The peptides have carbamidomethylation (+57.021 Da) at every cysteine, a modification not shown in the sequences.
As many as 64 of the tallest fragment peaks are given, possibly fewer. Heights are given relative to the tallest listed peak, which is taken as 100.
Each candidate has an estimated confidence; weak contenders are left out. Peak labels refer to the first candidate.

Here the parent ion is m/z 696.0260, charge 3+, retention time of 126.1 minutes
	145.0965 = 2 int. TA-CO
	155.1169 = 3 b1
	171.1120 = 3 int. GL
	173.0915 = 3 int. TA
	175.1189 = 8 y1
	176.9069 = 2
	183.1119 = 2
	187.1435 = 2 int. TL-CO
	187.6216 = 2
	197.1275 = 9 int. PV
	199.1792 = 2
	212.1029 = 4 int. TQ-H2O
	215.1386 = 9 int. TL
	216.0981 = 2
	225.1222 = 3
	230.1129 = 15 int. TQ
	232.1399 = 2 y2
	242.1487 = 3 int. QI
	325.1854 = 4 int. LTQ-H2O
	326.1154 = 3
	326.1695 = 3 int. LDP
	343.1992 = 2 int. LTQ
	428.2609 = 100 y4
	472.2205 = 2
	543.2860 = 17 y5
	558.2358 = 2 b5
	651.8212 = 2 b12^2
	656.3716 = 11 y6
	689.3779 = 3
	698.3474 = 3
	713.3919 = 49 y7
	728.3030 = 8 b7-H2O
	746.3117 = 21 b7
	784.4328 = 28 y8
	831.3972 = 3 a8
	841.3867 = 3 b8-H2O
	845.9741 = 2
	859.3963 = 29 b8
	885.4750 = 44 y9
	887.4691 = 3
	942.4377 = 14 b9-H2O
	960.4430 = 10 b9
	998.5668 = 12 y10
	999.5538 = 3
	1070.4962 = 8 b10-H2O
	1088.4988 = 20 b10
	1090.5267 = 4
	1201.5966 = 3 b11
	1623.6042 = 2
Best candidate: (+26.02)-KACGDSTLTQITAGLDPVGR
Estimated probability: 80%
Also possible: something unlisted, probability 20%

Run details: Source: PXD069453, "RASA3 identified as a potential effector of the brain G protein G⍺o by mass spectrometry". The sample derives from Mus musculus. The study asks whether activated Gαo directly binds effector proteins in the brain. Gαo complexes were immunopurified from mouse brain lysates pretreated with GDP or GTPγS, with control IgG immunoprecipitations as negative controls, in triplicate, and analysed by LC-MS/MS to find proteins enriched with active Gαo. The sample: material: whole brain lysate immunoprecipitate; treatment: anti-Gαo IP, GDP; dose: 100 µM nucleotide; extract: gel plug in-gel tryptic digest. Proteins were digested with trypsin. Fragmentation: HCD; instrument: Q Exactive Plus.